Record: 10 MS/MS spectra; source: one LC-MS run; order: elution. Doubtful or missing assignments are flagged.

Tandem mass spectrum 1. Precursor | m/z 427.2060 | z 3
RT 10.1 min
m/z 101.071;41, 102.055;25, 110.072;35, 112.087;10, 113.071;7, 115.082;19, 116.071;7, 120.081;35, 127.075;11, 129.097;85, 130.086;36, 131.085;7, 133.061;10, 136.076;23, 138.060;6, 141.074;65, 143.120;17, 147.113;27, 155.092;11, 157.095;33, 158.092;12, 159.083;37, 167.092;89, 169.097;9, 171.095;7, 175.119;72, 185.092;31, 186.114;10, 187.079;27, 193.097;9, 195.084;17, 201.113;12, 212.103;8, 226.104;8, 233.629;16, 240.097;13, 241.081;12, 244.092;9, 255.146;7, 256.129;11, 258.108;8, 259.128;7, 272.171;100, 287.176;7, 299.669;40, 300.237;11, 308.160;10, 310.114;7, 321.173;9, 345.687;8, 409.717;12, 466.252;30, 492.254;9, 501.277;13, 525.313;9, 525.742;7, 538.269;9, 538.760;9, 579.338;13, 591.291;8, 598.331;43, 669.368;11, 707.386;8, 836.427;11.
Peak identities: Imm-Q at 101.071 | Imm-E at 102.055 | Imm-H at 110.072 | Imm-R-NH3 at 112.087 | y1-NH3+ at 158.092 | y1+ at 175.119 | y3++ at 233.629 | y2-NH3+ at 255.146 | y2+ at 272.171 | y5-NH3++ at 345.687 | y6-H2O++ at 409.717 | y3+ at 466.252 | y8-H2O++ at 538.269 | y8-NH3++ at 538.760 | y4+ at 579.338
Ranked matches:
1. ADQEEQIH[Carbamidomethyl]PR (0.90)
Monoisotopic mass: 1278.5953 Da
Bonds covered: 4 of 9
Stretches of unproven order: A1-Q6

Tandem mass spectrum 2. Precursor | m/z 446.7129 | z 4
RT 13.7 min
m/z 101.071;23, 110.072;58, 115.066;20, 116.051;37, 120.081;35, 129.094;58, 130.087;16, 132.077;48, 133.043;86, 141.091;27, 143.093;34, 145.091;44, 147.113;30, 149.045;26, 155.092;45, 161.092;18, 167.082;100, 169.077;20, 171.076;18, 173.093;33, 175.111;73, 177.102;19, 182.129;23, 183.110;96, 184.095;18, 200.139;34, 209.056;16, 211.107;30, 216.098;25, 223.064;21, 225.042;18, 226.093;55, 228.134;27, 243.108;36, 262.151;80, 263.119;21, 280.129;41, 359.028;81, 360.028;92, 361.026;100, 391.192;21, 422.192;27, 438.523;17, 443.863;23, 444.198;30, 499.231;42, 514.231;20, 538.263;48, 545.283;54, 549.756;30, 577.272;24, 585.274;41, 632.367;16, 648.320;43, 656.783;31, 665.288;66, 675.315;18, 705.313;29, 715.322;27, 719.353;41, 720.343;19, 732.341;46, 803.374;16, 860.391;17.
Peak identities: Imm-Q at 101.071 | Imm-H at 110.072 | Imm-F at 120.081 | Imm-C(cam) at 133.043 | a2+ at 200.139 | b2-NH3+ at 211.107 | b2+ at 228.134 | y2+ at 262.151 | y3+ at 391.192 | y6-NH3++ at 422.192 | y10+++ at 443.863 | y10+++ isotope at 444.198 | y7++ at 499.231 | y4+ at 538.263 | y8++ at 549.756 | y9++ at 585.274 | y10++ at 665.288 | y5+ at 732.341 | y6+ at 860.391
Ranked matches:
1. LNQVC[Carbamidomethyl]ATHQH[Carbamidomethyl]FESR (0.45)
2. LNQVC[Carbamidomethyl]ATH[Carbamidomethyl]QHFESR (0.30)
3. other (0.25)

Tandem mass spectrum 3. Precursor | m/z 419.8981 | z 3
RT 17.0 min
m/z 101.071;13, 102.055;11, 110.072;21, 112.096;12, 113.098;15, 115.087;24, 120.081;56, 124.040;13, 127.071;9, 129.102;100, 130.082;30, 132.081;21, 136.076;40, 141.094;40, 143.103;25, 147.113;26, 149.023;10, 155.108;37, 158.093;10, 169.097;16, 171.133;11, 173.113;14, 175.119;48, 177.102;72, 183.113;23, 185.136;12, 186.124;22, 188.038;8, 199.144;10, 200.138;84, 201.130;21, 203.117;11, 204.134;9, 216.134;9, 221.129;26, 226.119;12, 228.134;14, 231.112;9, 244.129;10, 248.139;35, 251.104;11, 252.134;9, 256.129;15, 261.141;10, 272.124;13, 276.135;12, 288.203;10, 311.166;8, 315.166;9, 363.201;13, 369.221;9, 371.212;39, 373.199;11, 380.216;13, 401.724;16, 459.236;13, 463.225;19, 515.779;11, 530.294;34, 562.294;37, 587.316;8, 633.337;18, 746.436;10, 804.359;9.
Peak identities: y1-H2O+ at 129.102 | y1+ at 147.113 | a2+ at 200.138 | b2+ at 228.134 | y2-NH3+ at 244.129 | y3-NH3+ at 315.166 | y7++ at 401.724 | y8++ at 459.236 | y9++ at 515.779 | y5+ at 530.294
Ranked matches:
1. NILDSK[Carbamidomethyl]PTANK (0.70)
2. other (0.30)

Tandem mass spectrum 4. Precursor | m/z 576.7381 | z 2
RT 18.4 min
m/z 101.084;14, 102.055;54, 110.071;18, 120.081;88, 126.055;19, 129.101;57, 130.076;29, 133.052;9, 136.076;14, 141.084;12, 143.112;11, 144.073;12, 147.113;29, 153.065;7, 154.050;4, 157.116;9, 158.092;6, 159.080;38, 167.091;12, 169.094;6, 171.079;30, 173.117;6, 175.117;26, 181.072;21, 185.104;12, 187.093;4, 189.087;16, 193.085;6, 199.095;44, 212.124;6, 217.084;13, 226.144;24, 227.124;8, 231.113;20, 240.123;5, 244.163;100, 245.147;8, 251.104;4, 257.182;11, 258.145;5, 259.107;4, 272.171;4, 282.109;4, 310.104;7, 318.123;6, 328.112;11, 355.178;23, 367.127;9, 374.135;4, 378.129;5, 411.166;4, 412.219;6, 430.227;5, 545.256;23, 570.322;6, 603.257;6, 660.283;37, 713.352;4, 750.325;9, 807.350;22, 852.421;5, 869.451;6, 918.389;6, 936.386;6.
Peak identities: a1+ at 102.055 | Imm-F at 120.081 | y1-H2O+ at 129.101 | y1+ at 147.113 | a2+ at 189.087 | b2+ at 217.084 | y2+ at 244.163 | b3-H2O+ at 328.112 | internal FDD at 378.129 | y3-H2O+ at 412.219 | y3+ at 430.227 | y4+ at 545.256 | y5+ at 660.283 | y6+ at 807.350 | y7-H2O+ at 918.389 | y7+ at 936.386
Ranked matches:
1. ESEFDDE[Carbamidomethyl]PK (0.75)
2. other (0.25)

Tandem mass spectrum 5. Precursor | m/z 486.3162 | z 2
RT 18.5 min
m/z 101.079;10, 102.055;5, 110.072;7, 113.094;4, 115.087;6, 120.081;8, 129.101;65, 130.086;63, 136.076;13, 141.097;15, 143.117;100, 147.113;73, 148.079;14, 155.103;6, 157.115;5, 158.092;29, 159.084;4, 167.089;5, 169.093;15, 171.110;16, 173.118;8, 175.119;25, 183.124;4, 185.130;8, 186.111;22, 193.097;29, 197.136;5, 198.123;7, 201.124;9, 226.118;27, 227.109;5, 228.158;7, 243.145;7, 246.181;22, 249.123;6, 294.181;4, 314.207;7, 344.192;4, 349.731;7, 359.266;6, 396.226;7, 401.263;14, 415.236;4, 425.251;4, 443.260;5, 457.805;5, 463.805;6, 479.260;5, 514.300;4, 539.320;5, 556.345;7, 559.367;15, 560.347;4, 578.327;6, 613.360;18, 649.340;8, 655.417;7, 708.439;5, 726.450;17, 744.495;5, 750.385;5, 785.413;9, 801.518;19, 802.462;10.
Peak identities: y1-H2O+ at 129.101 | y1-NH3+ at 130.086 | a2+ at 143.117 | y1+ at 147.113 | b2+ at 171.110 | b4-H2O++ at 198.123 | internal TV at 201.124 | internal GK[Carbamidomethyl] at 243.145 | y2+ at 246.181 | internal TVL at 314.207 | internal GK[Carbamidomethyl]T at 344.192 | y3+ at 359.266 | b4-NH3+ at 396.226 | y7++ at 401.263 | internal GK[Carbamidomethyl]TV at 443.260 | y8++ at 457.805 | b5+ at 514.300 | b6+ at 613.360 | b7-H2O+ at 708.439 | b7+ at 726.450 | y6+ at 744.495 | y7+ at 801.518
Ranked matches:
1. GLGK[Carbamidomethyl]TVLVK (0.75)
2. other (0.25)

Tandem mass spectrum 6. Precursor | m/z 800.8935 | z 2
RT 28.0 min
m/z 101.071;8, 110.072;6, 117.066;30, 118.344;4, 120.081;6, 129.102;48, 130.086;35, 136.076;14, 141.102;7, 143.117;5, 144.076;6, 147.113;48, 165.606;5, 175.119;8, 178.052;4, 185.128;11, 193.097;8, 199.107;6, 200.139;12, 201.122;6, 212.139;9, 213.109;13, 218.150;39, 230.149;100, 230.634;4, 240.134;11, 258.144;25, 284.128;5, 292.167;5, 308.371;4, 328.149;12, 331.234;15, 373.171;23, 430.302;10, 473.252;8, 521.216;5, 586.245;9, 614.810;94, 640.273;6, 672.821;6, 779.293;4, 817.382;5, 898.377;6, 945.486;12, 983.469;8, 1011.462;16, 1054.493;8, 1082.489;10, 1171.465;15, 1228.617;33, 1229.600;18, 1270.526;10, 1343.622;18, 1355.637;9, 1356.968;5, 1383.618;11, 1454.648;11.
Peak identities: a1+ at 117.066 | y1-H2O+ at 129.102 | y1-NH3+ at 130.086 | y1+ at 147.113 | internal LA at 185.128 | y2-H2O+ at 200.139 | y2-NH3+ at 201.122 | y2+ at 218.150 | a2+ at 230.149 | b2-H2O+ at 240.134 | b2+ at 258.144 | y3+ at 331.234 | b3+ at 373.171 | y4+ at 430.302 | y8++ at 473.252 | b10++ at 586.245 | y11++ at 614.810 | y8+ at 945.486 | b10+ at 1171.465 | y11+ at 1228.617 | y12+ at 1343.622 | a12+ at 1355.637 | b12+ at 1383.618 | b13+ at 1454.648
Ranked matches:
1. [Carbamidomethyl]-SLDPADERDDVLAK (0.70)
2. other (0.30)

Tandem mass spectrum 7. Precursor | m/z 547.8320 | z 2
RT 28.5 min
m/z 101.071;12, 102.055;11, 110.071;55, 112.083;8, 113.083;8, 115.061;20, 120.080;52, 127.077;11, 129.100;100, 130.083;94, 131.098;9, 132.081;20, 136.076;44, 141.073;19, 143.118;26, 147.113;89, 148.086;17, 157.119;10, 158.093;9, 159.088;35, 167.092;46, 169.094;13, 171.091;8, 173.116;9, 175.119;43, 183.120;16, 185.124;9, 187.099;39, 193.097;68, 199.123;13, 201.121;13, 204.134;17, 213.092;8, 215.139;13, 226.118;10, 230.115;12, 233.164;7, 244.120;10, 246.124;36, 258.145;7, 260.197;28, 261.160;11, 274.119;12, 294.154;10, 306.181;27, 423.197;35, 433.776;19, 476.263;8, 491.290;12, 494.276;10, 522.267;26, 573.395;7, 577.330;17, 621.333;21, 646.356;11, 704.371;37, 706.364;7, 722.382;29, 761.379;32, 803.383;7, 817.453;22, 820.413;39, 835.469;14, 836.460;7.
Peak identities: none made
Ranked matches: not identified

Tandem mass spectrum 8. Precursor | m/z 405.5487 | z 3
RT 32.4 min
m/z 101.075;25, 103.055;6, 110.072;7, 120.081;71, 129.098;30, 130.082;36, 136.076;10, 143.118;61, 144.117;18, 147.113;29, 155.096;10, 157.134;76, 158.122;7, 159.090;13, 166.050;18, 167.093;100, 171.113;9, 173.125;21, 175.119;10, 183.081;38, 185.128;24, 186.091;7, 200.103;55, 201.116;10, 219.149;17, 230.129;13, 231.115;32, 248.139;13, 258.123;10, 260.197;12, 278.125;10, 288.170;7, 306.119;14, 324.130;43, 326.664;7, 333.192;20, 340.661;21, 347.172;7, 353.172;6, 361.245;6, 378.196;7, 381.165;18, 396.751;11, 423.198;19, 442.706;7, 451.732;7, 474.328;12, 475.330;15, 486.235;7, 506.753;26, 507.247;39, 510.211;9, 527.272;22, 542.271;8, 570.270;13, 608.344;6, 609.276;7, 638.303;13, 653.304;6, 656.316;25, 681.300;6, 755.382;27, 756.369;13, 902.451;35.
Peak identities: Imm-H at 110.072 | Imm-F at 120.081 | y1+ at 147.113 | a2+ at 157.134 | Imm-W at 159.090 | b2+ at 185.128 | y2+ at 333.192 | internal AQF at 347.172 | y5++ at 378.196 | internal VEH[Carbamidomethyl] at 423.198 | y6++ at 451.732 | y7-H2O++ at 506.753 | y7-NH3++ at 507.247 | internal EH[Carbamidomethyl]W at 510.211 | y3+ at 527.272 | y8-H2O++ at 542.271 | internal FVEH[Carbamidomethyl] at 570.270 | internal VEH[Carbamidomethyl]W at 609.276 | y4-H2O+ at 638.303 | y4+ at 656.316 | y5+ at 755.382 | y6+ at 902.451
Ranked matches:
1. LAQFVEH[Carbamidomethyl]WK (0.75)
2. other (0.25)

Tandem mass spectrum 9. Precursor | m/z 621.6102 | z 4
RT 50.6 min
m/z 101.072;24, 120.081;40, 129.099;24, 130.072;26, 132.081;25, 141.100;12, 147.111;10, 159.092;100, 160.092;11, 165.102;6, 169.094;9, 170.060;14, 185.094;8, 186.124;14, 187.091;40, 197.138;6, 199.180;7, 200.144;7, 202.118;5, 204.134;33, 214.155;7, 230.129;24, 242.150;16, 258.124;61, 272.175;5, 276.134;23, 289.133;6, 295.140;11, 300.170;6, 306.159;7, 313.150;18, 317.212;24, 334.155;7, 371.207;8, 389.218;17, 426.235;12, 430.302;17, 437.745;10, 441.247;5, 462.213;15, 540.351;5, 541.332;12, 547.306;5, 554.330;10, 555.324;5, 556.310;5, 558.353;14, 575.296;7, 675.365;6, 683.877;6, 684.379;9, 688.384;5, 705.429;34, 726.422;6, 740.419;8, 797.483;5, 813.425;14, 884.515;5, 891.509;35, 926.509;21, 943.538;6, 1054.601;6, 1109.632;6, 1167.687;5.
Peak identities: Imm-Q at 101.072 | Imm-F at 120.081 | y1+ at 147.111 | Imm-W at 159.092 | y2-H2O+ at 186.124 | y2+ at 204.134 | internal LQ-CO at 214.155 | a2+ at 230.129 | internal LQ at 242.150 | b2+ at 258.124 | internal WL-CO at 272.175 | internal FQ at 276.134 | internal PSQ-H2O at 295.140 | internal WL at 300.170 | internal WF-CO at 306.159 | internal PSQ at 313.150 | internal WF at 334.155 | b3+ at 371.207 | internal FQL at 389.218 | internal PSQL at 426.235 | y4+ at 430.302 | y7-NH3++ at 437.745 | internal KPSQ at 441.247 | internal WFQ at 462.213 | y5-NH3+ at 541.332 | internal LQK[Carbamidomethyl]E at 556.310 | internal LWFQ at 575.296 | b11-NH3++ at 675.365 | b11++ at 683.877 | b5+ at 684.379 | y6+ at 705.429 | b12++ at 740.419 | b6+ at 813.425 | y7+ at 891.509 | b7+ at 926.509 | b8+ at 1054.601
Ranked matches:
1. AWLQK[Carbamidomethyl]ELKPSQLLWFQLLGK (0.50)
2. AWLQKE[Carbamidomethyl]LKPSQLLWFQLLGK (0.25)
3. other (0.25)

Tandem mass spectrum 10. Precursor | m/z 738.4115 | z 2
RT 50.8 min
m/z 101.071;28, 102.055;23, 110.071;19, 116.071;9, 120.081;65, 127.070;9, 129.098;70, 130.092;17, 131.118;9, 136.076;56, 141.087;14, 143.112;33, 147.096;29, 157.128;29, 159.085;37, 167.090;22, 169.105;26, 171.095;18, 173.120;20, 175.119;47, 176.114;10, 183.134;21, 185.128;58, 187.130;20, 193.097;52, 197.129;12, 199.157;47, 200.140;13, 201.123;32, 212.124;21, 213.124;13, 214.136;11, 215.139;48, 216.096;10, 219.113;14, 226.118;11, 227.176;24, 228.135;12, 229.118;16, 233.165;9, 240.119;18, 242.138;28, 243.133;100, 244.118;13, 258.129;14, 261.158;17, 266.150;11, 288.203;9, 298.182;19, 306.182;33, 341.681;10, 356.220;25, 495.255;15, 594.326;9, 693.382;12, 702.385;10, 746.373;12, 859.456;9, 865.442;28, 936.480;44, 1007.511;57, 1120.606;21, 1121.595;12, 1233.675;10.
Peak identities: Imm-E at 102.055 | Imm-Y at 136.076 | y1+ at 175.119 | a2+ at 215.139 | b2+ at 243.133 | y2+ at 288.203 | b3+ at 356.220 | y8-H2O++ at 495.255 | y5+ at 702.385 | y6+ at 865.442 | y7+ at 936.480 | y8+ at 1007.511 | y9+ at 1120.606 | y10+ at 1233.675
Ranked matches:
1. LELLAAYE[Carbamidomethyl]EVIR (0.35)
2. LELLAAYEE[Carbamidomethyl]VIR (0.35)
3. other (0.30)

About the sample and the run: Species of origin: Homo sapiens. The study maps the protein interaction partners of the poorly characterised human protein C3orf33. U2OS cells stably expressing C3orf33 with an N-terminal or C-terminal 3xFlag tag were used for anti-Flag affinity purification followed by mass spectrometry. Protein cleavage by trypsin. Tandem mass spectra were obtained on Q Exactive.